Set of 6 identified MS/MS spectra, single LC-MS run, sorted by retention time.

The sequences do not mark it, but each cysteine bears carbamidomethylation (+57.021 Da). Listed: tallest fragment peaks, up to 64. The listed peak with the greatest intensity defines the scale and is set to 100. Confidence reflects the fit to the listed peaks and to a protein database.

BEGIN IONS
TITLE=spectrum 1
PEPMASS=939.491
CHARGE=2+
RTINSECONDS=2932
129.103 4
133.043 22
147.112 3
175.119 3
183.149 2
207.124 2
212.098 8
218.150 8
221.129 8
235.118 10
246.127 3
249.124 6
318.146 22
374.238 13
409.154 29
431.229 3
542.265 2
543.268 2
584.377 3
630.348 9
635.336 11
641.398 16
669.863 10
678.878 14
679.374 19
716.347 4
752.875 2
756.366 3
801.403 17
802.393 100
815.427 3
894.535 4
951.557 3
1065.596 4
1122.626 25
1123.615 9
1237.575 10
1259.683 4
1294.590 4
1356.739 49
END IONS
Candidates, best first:
1. TFCIPHGGGGPGVGPIGVAK | 99%
PTMs: only the fixed ones
Peak annotations:
- 1356.739: y16
- 409.154: b3
- 1122.626: y14
- 133.043: imm. C(cam)
- 679.374: y16^2 M+1
- 641.398: y7
- 678.878: y16^2
- 374.238: y4
- 235.118: internal PH
- 1237.575: b13
- 630.348: y15^2
- 218.150: y2
- 221.129: a2
- 249.124: b2
- 894.535: y10
- 1294.590: b14
- 129.103: y1-18
- 1259.683: y15
- 1065.596: y13
- 147.112: y1
- 584.377: y6
- 815.427: y18^2
- 951.557: y11
- 752.875: b16^2
- 207.124: internal PH-28

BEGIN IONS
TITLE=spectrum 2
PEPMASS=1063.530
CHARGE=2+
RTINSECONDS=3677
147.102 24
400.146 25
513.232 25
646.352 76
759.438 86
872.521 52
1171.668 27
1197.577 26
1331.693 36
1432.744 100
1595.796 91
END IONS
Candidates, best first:
1. GDSGTIYTCDALIIATGAQAK | 90%
PTMs: only the fixed ones
Peak annotations:
- 1432.744: y14
- 1595.796: y15
- 759.438: y8
- 646.352: y7
- 872.521: y9
- 1331.693: y13
- 1171.668: y12
- 400.146: b5-18
- 513.232: b6-18

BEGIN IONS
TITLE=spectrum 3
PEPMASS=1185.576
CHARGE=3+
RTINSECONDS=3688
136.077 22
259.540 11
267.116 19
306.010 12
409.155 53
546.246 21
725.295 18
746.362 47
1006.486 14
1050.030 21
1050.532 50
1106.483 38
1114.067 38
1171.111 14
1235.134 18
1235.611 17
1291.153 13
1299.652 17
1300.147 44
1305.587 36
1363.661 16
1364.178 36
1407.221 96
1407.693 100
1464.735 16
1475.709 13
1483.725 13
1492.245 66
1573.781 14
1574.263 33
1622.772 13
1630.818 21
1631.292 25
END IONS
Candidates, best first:
1. YMNYGLSQEELQSGRPIIGIAQTGSDLSPCNR | 90%
PTMs: only the fixed ones
Peak annotations:
- 1407.221: y26^2
- 1492.245: y28^2
- 409.155: b3
- 1050.532: y20^2 M+1
- 746.362: y6
- 1300.147: y24^2 M+1
- 1106.483: y10
- 1114.067: y21^2
- 1305.587: y12
- 136.077: imm. Y
- 1050.030: y20^2
- 546.246: y4
- 1630.818: y30^2
- 267.116: a2
- 725.295: b6-17
- 1235.134: y23^2
- 1299.652: y24^2
- 1363.661: y25^2
- 1573.781: y29^2
- 1475.709: y14
- 1291.153: y24-17^2
- 1483.725: y28-17^2

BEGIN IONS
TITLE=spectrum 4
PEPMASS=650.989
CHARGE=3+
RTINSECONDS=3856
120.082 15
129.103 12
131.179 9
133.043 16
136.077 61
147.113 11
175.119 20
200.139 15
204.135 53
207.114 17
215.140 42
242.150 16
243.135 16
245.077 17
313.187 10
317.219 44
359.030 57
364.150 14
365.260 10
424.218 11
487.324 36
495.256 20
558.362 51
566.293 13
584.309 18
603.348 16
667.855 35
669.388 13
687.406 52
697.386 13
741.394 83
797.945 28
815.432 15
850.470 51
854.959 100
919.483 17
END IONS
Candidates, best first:
1. EALQAAIDECYEAGLLGK | 99%
PTMs: only the fixed ones
Peak annotations:
- 136.077: imm. Y
- 204.135: y2
- 687.406: y7
- 850.470: y8
- 558.362: y6
- 317.219: y3
- 487.324: y5
- 495.256: b5-18
- 584.309: b6
- 245.077: internal DE
- 133.043: imm. C(cam)
- 242.150: internal LQ
- 364.150: internal YEA
- 697.386: b7
- 566.293: b6-18
- 669.388: y7-18
- 129.103: y1-18
- 424.218: b4-18
- 147.113: y1
- 313.187: internal ALQ

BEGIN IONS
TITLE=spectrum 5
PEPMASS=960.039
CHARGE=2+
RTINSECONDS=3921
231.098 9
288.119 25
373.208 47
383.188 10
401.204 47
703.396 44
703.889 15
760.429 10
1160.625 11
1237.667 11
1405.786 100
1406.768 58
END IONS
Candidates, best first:
1. TEGIIPALESAHAIAQAVK | 90%
PTMs: none
Peak annotations:
- 1405.786: y14
- 401.204: b4
- 373.208: a4
- 703.396: y14^2
- 288.119: b3
- 231.098: b2

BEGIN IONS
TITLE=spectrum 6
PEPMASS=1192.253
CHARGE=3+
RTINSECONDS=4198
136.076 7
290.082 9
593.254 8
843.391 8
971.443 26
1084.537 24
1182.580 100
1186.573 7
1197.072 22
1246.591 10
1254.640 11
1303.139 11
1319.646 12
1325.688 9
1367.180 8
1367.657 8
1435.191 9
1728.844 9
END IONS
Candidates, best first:
1. DSYLNIHQIVAACEITGADAIHPGYGFLSENAK | 90%
PTMs: only the fixed ones
Peak annotations:
- 1182.580: y11
- 971.443: b8
- 1084.537: b9
- 1197.072: b22^2
- 1319.646: y12
- 1254.640: b11
- 1728.844: y17-18
- 1435.191: y27^2
- 1325.688: b12
- 843.391: b7
- 593.254: b5
- 1186.573: prec-17^3
- 136.076: imm. Y

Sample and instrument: The sample was prepared from Brucella abortus. Brucella abortus was exposed for 3 h to seven single stresses (serum, nutrient starvation, acid/heat/salt/osmotic, peroxide/nitric oxide, oxygen deficiency, iron limitation, polymyxin B) and a combined multi-stress, then compared with a control grown in tryptic soy broth. Label-free proteomics quantified the proteome changes, with two biological and two technical replicates per condition. Sample details: strain: 104-M; material: cells. The peptides come from proteins digested with trypsin. For these measurements the instrument was Q Exactive.